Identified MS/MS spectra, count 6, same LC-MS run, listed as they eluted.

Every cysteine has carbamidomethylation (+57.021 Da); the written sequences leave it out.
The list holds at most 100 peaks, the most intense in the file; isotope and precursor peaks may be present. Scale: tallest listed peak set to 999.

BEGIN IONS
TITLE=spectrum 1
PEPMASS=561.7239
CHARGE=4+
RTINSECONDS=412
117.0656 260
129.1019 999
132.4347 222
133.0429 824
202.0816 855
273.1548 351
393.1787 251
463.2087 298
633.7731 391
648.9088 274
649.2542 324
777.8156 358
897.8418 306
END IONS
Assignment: SGGVCNDCQHNTEGQHCQR, good
Modifications: only the fixed ones
Theoretical neutral mass: 2242.8651 Da
Measured neutral mass: 2242.866 Da
Identified fragments:
- 463.2087: y(3)
- 393.1787: y(6)^2+
- 633.7731: y(10)^2+
- 777.8156: y(12)^2+
- 202.0816: b(3)
- 117.0656: a(2)
- 133.0429: imm. C(cam)

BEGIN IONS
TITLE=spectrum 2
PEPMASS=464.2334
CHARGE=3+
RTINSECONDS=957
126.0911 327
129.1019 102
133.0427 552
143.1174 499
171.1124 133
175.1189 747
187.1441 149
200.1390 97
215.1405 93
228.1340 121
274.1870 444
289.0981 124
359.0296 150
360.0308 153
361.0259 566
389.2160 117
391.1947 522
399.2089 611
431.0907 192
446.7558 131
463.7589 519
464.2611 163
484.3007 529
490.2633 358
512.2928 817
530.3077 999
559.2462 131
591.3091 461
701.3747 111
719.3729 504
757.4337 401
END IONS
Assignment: GRGGAICQTVSER, firm
Modifications: only the fixed ones
Theoretical neutral mass: 1389.6783 Da
Measured neutral mass: 1389.678 Da
Identified fragments:
- 175.1189: y(1)
- 391.1947: y(3)
- 490.2633: y(4)
- 591.3091: y(5)
- 719.3729: y(6)
- 399.2089: b(5)
- 512.2928: b(6)
- 484.3007: a(6)
- 133.0427: imm. C(cam)

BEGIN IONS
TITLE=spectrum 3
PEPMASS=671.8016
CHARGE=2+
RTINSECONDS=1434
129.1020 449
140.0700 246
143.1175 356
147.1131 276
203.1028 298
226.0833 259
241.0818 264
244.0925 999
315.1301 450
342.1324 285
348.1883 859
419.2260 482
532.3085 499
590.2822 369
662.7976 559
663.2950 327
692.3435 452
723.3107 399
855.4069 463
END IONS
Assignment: QTEEYCLASNK, firm
Modifications: only the fixed ones
Theoretical neutral mass: 1341.5871 Da
Measured neutral mass: 1341.589 Da
Identified fragments:
- 147.1131: y(1)
- 348.1883: y(3)
- 419.2260: y(4)
- 532.3085: y(5)
- 692.3435: y(6)
- 855.4069: y(7)
- 129.1020: y(1)-H2O
- 342.1324: b(3)-NH3
- 662.7976: prec-H2O^2+
- 663.2950: prec-H2O^2+ M+1

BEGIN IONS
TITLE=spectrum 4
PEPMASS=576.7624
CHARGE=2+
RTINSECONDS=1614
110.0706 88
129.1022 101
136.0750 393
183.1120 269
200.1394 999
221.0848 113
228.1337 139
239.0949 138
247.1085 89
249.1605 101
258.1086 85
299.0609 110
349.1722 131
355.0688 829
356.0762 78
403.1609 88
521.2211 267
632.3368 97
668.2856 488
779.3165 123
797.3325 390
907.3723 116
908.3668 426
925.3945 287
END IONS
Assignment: NLQEFGDSDK, firm
Modifications: none
Theoretical neutral mass: 1151.5095 Da
Measured neutral mass: 1151.510 Da
Identified fragments:
- 349.1722: y(3)
- 521.2211: y(5)
- 668.2856: y(6)
- 797.3325: y(7)
- 925.3945: y(8)
- 228.1337: b(2)
- 129.1022: y(1)-H2O
- 779.3165: y(7)-H2O
- 907.3723: y(8)-H2O
- 908.3668: y(8)-NH3
- 200.1394: a(2)
- 258.1086: QE internal

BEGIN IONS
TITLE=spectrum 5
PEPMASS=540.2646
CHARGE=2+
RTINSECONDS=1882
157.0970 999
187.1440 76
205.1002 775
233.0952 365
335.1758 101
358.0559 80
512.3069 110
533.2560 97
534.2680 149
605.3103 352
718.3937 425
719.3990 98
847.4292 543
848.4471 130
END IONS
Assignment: TMELAAQGMK, firm
Modifications: none
Theoretical neutral mass: 1078.5151 Da
Measured neutral mass: 1078.515 Da
Identified fragments:
- 335.1758: y(3)
- 534.2680: y(5)
- 605.3103: y(6)
- 718.3937: y(7)
- 847.4292: y(8)
- 233.0952: b(2)
- 205.1002: a(2)
- 719.3990: y(7) M+1

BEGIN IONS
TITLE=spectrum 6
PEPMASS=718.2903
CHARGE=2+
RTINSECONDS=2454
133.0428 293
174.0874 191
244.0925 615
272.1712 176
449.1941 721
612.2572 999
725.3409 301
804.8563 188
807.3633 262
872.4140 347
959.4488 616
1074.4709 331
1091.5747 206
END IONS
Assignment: NSCDSFIYGGCR, firm
Modifications: only the fixed ones
Theoretical neutral mass: 1434.5656 Da
Measured neutral mass: 1434.566 Da
Identified fragments:
- 449.1941: y(4)
- 612.2572: y(5)
- 725.3409: y(6)
- 872.4140: y(7)
- 959.4488: y(8)
- 1074.4709: y(9)
- 174.0874: a(2)
- 133.0428: imm. C(cam)

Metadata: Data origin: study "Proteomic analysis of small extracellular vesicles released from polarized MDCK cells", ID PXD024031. Species of origin: Canis lupus familiaris. The study asks whether polarized epithelial cells release distinct types of small extracellular vesicles from their apical and basolateral sides. Small extracellular vesicles were isolated from the conditioned media of polarized MDCK cells grown on culture inserts and analysed by shotgun proteomics. Recorded for this sample: strain: MDCK; material: small extracellular vesicles (100,000 g pellet) from conditioned medium; medium: culture medium without fetal bovine serum. The protease used was trypsin. MS/MS acquired on Q Exactive.